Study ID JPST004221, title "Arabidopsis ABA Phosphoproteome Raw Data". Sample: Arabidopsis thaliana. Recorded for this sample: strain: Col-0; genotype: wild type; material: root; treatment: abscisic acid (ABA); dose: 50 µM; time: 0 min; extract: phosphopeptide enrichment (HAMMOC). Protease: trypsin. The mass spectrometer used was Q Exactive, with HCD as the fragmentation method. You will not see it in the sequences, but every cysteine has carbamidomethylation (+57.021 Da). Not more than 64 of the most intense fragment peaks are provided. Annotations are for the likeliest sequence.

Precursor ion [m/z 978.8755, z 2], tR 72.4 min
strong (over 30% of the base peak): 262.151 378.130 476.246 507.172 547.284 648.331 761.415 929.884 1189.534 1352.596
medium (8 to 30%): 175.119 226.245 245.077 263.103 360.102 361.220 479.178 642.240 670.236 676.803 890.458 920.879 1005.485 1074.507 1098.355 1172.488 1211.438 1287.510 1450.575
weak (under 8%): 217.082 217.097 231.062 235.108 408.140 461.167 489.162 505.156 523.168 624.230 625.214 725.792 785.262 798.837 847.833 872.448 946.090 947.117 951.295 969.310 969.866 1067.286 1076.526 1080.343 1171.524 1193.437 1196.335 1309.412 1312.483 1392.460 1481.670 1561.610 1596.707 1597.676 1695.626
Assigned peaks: 175.119: y1 +R | 262.151: y2 +S | 361.220: y3 +V | 476.246: y4 +D | 547.284: y5 +A | 648.331: y6 +T | 761.415: y7 +I | 890.458: y8 +E | 1005.485: y9 +D | 1172.488: y10 +S(+79.97) | 1287.510: y11 +D | 1450.575: y12 +Y | 725.792: y12(2+) | 847.833: y14(2+) +DE | 263.103: b2 +FD | 378.130: b3 +D | 507.172: b4 +E | 670.236: b5 +Y | 785.262: b6 +D | 1067.286: b8 +S(+79.97)D | 1196.335: b9 +E | 1309.412: b10 +I | 872.448: y8-H2O | 1074.507: y10-H3PO4 | 1189.534: y11-H3PO4 | 1352.596: y12-H3PO4 | 676.803: y12-H3PO4(2+) | 1561.610: y13-H2O | 798.837: y14-H3PO4(2+) | 489.162: b4-H2O | 969.310: b8-H3PO4 | 1098.355: b9-H3PO4 | 1211.438: b10-H3PO4 | 1312.483: b11-H3PO4 | 1392.460: b11-H2O | 235.108: a2 | 479.178: a4 | 642.240: a5 | 929.884: prec-H3PO4(2+) | 969.866: prec-H2O(2+) | 217.082: int. DE-CO | 231.062: int. DD | 245.077: int. DE | 360.102: int. DDE | 408.140: int. DEY | 523.168: int. DDEY
Ranking:
1. FDDEYDS(+79.97)DEITADVSR (prob. 0.99)
PTMs: phosphorylation on S7 | Molecular formula: C78H114N19O38P | Cleavages seen: 14 of 15 | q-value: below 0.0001